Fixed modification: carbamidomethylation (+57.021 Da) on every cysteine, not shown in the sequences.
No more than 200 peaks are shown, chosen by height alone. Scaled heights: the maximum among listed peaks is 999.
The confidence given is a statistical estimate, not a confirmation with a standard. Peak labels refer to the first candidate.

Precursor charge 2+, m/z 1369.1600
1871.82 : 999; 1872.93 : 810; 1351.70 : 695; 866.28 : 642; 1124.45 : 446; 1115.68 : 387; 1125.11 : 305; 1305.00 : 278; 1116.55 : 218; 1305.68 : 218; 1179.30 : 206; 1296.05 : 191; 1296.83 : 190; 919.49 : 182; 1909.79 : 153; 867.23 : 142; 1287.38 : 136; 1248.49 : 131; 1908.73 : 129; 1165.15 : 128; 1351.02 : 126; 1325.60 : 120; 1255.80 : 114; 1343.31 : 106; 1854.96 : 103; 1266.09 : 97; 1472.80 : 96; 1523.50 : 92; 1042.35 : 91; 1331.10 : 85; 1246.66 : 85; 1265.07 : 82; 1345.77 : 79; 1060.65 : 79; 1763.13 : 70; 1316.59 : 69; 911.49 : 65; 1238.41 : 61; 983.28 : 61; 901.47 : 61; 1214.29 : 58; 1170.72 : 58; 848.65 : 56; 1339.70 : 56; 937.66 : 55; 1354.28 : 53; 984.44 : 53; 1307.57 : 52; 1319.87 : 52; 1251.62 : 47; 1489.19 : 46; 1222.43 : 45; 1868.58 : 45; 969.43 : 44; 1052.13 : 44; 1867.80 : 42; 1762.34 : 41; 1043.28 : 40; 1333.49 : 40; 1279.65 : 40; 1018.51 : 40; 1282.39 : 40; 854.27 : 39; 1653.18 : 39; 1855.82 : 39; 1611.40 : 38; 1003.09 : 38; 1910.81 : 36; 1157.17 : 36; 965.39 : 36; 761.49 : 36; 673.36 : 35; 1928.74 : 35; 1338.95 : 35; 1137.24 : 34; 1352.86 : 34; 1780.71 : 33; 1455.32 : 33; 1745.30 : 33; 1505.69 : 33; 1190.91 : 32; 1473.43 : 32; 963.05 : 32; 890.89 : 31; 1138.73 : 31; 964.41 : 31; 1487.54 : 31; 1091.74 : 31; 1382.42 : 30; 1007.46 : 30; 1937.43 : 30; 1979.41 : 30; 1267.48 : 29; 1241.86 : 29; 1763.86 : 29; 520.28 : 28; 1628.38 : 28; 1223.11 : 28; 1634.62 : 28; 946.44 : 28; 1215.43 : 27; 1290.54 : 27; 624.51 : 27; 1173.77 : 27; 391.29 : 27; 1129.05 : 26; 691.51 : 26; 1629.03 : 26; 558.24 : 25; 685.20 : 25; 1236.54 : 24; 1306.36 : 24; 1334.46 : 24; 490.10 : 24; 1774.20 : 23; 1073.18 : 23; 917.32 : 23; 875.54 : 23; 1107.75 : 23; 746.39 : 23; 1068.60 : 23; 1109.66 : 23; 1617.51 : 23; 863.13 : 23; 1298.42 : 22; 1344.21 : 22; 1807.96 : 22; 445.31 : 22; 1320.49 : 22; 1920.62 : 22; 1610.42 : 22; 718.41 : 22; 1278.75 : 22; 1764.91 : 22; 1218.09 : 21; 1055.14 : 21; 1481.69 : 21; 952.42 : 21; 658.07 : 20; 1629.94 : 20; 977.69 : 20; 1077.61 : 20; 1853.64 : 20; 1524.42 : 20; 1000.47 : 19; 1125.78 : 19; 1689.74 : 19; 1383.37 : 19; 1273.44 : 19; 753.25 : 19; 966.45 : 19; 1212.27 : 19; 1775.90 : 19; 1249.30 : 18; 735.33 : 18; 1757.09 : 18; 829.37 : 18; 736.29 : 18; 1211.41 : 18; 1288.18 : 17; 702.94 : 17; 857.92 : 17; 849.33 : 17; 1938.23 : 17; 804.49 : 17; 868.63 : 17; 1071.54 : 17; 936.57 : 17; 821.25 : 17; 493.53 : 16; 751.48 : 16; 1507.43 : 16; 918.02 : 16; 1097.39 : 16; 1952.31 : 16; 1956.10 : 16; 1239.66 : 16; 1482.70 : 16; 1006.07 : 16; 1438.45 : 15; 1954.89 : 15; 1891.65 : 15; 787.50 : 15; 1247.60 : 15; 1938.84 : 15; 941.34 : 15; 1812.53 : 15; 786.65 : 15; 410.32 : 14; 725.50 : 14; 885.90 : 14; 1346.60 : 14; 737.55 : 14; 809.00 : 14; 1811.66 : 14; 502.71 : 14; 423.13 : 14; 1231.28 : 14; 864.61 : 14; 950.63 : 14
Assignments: 1871.82 = b15; 1872.93 = b15 isotope; 866.28 = y8; 1124.45 = y19^2; 1115.68 = y19-18^2; 1179.30 = b20^2; 1296.05 = b22^2; 1909.79 = y16 isotope; 867.23 = y8 isotope; 1248.49 = y11-17; 1908.73 = y16; 1165.15 = y20-18^2; 1325.60 = b11-18; 1255.80 = y21^2; 1854.96 = b15-17; 1472.80 = b12; 1523.50 = y13; 1246.66 = y21-18^2; 1855.82 = b15-17 isotope; 1928.74 = b16; 1780.71 = y15; 1634.62 = y14-18; 490.10 = b4; 1068.60 = b9-17; 1524.42 = y13 isotope; 1249.30 = y11-17 isotope
What it could be:
* LNYVPLEKQEEERQDGGQNESFK [high, 99%]
Formula: C117H181N33O43 | Calculated monoisotopic mass: 2736.2991 Da | Mass error: +2.3 ppm | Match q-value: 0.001 | Protein match: Probable ATP-dependent RNA helicase DDX46 (DDX46, Q7L014) | Protein positions: 908-930 | Organism: Homo sapiens | Neutral mass: 2736.305 Da | Order not fixed by the main ion series: L1-N2, Y3-V4, P5-E7, Q9-E10, R13-D15, G17-E20, S21-F22

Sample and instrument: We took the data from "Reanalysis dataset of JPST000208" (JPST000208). The biological source of the sample is Homo sapiens. The sample: material: cultured cells; health: colorectal cancer; mixed cell lines: SW480 (non-metastatic) and SW620 (metastatic). The digesting enzyme was trypsin. What were the spectra measured on? LTQ Orbitrap Velos. Fragments were measured at unit resolution, so match them within 0.5 m/z.